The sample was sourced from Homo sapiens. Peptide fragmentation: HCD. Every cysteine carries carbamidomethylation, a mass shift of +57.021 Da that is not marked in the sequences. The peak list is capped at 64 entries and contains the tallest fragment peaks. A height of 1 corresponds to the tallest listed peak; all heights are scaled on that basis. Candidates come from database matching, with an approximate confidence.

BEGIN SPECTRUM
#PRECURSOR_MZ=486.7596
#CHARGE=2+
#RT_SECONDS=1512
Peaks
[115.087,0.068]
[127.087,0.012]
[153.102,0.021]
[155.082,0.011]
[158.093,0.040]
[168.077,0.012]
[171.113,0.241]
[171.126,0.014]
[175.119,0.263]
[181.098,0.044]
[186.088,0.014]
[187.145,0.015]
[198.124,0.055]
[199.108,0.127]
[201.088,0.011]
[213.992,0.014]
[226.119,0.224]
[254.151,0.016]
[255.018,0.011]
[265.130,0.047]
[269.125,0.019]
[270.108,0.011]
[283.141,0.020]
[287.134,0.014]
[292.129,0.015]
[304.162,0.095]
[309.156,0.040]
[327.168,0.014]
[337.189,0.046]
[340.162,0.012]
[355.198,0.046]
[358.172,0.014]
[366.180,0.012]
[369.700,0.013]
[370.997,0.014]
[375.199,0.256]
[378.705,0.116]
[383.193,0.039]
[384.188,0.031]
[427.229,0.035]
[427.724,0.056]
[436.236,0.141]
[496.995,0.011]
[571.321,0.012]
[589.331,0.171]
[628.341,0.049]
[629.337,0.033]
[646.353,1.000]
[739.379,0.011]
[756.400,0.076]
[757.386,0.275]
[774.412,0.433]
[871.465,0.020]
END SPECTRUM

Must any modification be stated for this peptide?
Modifications to report: none.

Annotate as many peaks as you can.
175.119 y1 +R
304.162 y2 +E
375.199 y3 +A
589.331 y5 +TL
646.353 y6 +G
774.412 y7 +Q
871.465 y8 +P
436.236 y8++
199.108 b2 +TP
327.168 b3 +Q
384.188 b4 +G
158.093 y1-NH3
287.134 y2-NH3
358.172 y3-NH3
571.321 y5-H2O
628.341 y6-H2O
756.400 y7-H2O
757.386 y7-NH3
378.705 y7-H2O++
427.229 y8-H2O++
427.724 y8-NH3++
181.098 b2-H2O
309.156 b3-H2O
366.180 b4-H2O
171.113 a2
186.088 internal QG
198.124 internal PQ-CO
201.088 internal AE
226.119 internal PQ
283.141 internal PQG

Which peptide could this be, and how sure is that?
TPQGTLAER (99%)

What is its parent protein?
Succinyl-CoA:3-ketoacid coenzyme A transferase 1, mitochondrial (OXCT1, P55809), residues 136 to 144 (shared; other genes: 1).

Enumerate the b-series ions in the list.
b2, b3 and b4.

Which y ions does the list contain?
y1, y2, y3, y5, y6, y7 and y8.